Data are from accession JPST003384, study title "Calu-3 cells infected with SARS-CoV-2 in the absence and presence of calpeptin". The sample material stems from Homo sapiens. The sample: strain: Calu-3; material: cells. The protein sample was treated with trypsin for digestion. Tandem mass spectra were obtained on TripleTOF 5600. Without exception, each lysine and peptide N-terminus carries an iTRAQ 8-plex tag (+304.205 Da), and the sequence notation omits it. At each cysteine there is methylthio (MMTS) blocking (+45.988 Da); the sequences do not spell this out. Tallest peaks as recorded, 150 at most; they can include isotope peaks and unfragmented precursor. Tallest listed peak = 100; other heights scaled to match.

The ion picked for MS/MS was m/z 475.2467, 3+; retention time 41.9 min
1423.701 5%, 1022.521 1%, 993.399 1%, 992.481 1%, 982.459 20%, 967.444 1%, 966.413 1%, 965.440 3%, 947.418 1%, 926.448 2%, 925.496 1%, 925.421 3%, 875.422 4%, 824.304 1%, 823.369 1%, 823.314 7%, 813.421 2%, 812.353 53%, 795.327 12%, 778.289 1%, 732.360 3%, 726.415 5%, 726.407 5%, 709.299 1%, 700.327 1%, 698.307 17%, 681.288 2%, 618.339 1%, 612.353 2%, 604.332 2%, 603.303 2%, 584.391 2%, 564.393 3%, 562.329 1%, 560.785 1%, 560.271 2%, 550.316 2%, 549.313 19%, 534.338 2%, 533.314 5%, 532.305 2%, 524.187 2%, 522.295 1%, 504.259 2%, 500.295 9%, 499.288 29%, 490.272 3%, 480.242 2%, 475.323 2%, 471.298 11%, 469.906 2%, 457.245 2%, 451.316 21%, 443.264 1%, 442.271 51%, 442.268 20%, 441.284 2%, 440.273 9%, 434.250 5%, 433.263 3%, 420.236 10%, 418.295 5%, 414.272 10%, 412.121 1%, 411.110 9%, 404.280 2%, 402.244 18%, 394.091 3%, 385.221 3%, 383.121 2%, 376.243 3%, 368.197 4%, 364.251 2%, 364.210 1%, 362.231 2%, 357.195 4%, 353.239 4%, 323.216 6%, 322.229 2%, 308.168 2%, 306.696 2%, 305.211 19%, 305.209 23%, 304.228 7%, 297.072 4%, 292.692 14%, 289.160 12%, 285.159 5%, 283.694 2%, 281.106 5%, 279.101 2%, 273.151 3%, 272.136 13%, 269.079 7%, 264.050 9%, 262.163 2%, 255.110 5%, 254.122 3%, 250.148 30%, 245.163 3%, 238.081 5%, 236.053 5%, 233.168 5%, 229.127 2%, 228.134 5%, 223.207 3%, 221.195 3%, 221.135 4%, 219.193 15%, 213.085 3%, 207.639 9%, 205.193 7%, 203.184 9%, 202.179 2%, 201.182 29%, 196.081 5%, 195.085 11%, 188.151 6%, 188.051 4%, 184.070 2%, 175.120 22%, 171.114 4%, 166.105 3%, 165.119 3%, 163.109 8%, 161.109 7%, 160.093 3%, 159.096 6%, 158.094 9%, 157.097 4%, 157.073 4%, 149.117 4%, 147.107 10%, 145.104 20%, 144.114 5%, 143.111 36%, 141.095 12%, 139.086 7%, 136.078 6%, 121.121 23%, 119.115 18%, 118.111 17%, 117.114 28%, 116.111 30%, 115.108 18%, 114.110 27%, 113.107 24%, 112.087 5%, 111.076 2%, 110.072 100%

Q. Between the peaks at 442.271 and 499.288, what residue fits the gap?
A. Taking the difference yields 57.017, in agreement with glycine (G), residue mass 57.021.

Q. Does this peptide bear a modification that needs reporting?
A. Nope.

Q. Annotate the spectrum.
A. 110.072: imm. H | 812.353: y6+ | 442.271: b1+ | 116.111: reporter | 250.148: b2++ | 499.288: b2+ | 117.114: reporter | 114.110: reporter | 113.107: reporter | 121.121: reporter | 175.120: y1+ | 982.459: y8+ | 549.313: y4+ | 305.211: intact tag | 402.244: y3+ | 115.108: reporter | 119.115: reporter | 698.307: y5+ | 118.111: reporter | 272.136: y2-NH3+ | 795.327: y6-NH3+ | 289.160: y2+ | 471.298: a2+ | 414.272: a1+ | 411.110: int NCF | 500.295: b2+ isotope | 158.094: y1-NH3+ | 228.134: int IN | 112.087: imm. R-NH3 | 726.415: b4+ | 171.114: int GI | 875.422: b5+ | 297.072: int CF | 965.440: y8-NH3+ | 925.421: y7+ | 385.221: y3-NH3+ | 681.288: y5-NH3+ | 306.696: b3++ | 111.076: imm. H isotope | 550.316: y4+ isotope

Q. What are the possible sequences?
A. HGINCFINR
Assignment confidence: very high, 99%